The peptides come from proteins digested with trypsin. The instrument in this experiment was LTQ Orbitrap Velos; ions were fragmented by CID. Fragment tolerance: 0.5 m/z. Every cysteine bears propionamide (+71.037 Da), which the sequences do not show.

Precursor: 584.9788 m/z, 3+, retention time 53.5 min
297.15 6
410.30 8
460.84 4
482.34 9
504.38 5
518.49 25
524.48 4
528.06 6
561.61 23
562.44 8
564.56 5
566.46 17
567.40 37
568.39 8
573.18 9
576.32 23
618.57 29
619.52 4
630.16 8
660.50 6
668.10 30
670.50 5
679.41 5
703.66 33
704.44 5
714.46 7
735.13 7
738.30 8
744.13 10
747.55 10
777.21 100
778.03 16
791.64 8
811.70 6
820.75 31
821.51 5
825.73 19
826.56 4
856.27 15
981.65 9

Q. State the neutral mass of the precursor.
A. With 1.00728 as the proton mass, (m/z − 1.00728) × 3 = 1751.915 Da.

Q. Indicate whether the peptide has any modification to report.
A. Modified: yes (oxidation on M11).

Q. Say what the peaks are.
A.
791.64 → y6
460.84 → y7++ +E
561.61 → y9++ +SD
618.57 → y10++ +L
668.10 → y11++ +V
703.66 → y12++ +A
777.21 → y13++ +F
820.75 → y14++ +S

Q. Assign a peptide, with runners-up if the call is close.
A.
#1 LSFAVLSDEKM[+15.9949]EVLR | 99%

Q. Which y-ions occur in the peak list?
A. y6, y7, y9, y10, y11, y12, y13 and y14.

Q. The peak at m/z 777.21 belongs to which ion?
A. At m/z 777.21: y13++, corresponding to the last 13 residues (FAVLSDEKMEVLR), charge 2+.

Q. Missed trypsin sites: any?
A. 1 altogether: after K10.